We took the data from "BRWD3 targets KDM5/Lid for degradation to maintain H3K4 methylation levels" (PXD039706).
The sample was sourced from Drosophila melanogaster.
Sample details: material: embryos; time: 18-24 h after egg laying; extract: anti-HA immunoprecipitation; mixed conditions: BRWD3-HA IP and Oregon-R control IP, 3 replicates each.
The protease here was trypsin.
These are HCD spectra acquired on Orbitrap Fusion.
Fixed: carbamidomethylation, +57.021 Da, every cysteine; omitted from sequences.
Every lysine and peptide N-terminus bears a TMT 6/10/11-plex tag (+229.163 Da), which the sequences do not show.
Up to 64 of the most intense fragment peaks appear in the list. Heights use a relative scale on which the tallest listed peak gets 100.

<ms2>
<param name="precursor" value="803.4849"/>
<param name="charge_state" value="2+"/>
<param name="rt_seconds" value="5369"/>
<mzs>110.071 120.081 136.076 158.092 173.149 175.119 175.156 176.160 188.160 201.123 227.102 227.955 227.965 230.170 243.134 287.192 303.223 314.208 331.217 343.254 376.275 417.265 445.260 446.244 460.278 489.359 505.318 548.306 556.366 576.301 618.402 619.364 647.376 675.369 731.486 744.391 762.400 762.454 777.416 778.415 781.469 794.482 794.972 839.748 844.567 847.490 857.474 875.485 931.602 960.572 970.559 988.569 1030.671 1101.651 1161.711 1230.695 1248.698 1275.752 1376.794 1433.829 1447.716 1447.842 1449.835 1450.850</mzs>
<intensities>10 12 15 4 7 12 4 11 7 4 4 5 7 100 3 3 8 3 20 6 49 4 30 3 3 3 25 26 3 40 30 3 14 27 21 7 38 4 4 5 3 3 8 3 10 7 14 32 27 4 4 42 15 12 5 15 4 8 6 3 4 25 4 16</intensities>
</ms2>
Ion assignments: 376.275: y1 | 505.318: y2 | 618.402: y3 | 731.486: y4 | 844.567: y5 | 931.602: y6 | 1030.671: y7 | 1161.711: y8 | 1275.752: y9 | 331.217: b1 | 445.260: b2 | 576.301: b3 | 675.369: b4 | 762.400: b5 | 875.485: b6 | 988.569: b7 | 1101.651: b8 | 1230.695: b9 | 744.391: b5-H2O | 857.474: b6-H2O | 970.559: b7-H2O | 303.223: a1 | 417.265: a2 | 548.306: a3 | 647.376: a4 | 847.490: a6 | 960.572: a7 | 794.482: precursor-H2O++ | 794.972: precursor-NH3++ | 201.123: internal-SL | 243.134: internal-LE | 314.208: internal-SLL | 230.170: tag ion
Candidate: TNMVSLLLEK (confident)
Intensity explained: 77%
Cleavages seen: 9 of 9
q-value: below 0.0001
Precursor neutral mass: 1604.955 Da
Order not shown by the fragments: none